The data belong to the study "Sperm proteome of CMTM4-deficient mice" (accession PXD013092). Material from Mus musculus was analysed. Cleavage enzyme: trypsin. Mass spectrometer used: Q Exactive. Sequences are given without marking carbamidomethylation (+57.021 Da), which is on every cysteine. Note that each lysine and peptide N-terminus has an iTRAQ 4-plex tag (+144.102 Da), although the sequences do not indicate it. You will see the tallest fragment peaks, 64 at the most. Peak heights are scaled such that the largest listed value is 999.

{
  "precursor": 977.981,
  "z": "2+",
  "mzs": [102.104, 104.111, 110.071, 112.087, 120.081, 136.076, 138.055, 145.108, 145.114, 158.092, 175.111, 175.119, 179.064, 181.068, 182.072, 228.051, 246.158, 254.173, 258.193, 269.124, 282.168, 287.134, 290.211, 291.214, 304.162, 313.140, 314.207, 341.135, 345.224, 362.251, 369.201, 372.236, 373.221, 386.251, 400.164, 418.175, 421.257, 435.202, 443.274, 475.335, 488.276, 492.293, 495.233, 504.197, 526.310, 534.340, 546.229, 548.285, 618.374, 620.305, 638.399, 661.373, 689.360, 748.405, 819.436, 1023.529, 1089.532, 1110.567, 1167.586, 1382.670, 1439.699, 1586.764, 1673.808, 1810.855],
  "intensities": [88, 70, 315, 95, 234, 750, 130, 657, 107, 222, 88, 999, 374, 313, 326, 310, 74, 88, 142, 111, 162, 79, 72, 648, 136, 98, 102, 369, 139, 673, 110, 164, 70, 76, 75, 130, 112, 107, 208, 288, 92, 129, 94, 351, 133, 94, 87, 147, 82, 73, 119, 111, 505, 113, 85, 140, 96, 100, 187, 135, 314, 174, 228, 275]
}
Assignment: HSFGGGTGSGFASLLMER
Estimated probability: 99%
Mods: only the fixed ones
Molecular formula: C82[13C]3H131N24[15N]O26S
Calculated monoisotopic mass: 1953.9489 Da
Explained intensity: 41%
Bonds covered: 15 of 17
Source protein: Tubulin alpha-3 chain (Tuba3a, P05214)
Peak labels: 110.071 -> imm. H, 112.087 -> imm. R-NH3, 120.081 -> imm. F, 145.108 -> intact tag, 158.092 -> y(1)-NH3, 175.119 -> y(1), 254.173 -> a(1), 282.168 -> b(1), 287.134 -> y(2)-NH3, 304.162 -> y(2), 314.207 -> internal SLL, 369.201 -> b(2), 418.175 -> y(3)-NH3, 435.202 -> y(3), 488.276 -> a(3), 495.233 -> b(10)++, 548.285 -> y(4), 661.373 -> y(5), 748.405 -> y(6), 819.436 -> y(7), 1023.529 -> y(9), 1110.567 -> y(10), 1167.586 -> y(11), 1382.670 -> y(14), 1439.699 -> y(15), 1586.764 -> y(16), 1673.808 -> y(17)